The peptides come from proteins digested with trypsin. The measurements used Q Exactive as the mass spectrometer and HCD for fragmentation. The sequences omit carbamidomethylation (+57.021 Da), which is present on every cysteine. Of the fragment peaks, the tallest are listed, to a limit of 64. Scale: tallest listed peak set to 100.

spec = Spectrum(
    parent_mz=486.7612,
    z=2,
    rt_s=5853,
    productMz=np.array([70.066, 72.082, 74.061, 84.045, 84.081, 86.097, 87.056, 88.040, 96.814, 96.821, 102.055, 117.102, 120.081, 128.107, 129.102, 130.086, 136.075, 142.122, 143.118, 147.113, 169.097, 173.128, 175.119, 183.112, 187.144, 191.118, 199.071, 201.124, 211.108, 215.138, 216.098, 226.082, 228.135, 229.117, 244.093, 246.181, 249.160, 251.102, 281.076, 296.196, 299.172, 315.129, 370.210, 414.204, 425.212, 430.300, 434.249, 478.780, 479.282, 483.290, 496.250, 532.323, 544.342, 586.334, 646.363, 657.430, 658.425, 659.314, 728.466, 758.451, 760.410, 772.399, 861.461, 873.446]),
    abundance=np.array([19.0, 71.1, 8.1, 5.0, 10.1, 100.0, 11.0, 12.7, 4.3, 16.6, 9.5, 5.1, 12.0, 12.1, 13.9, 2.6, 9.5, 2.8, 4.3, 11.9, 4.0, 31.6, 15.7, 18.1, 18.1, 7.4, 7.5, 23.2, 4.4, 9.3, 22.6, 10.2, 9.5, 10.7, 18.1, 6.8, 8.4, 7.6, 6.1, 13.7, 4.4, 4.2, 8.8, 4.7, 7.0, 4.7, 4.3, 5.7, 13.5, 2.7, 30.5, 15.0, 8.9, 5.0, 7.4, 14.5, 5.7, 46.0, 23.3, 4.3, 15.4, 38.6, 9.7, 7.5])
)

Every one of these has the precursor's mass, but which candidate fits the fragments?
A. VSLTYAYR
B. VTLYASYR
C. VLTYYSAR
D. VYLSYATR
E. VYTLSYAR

Answer: B (VTLYASYR). Counting the matched b and y ions gives 2 for A, 7 for B, 4 for C, 2 for D and 3 for E.

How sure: almost certain
Explained peaks: immonium L/I = 86.097, immonium V = 72.082, y5 = 659.314, y6 = 772.399, a2 = 173.128, y4 = 496.250, b2 = 201.124, int. TL-CO = 187.144, b2-H2O = 183.112, y1 = 175.119, b3-H2O = 296.196, immonium Y = 136.075, int. TL = 215.138, immonium T = 74.061, int. SY = 251.102, y7 = 873.446, y3 = 425.212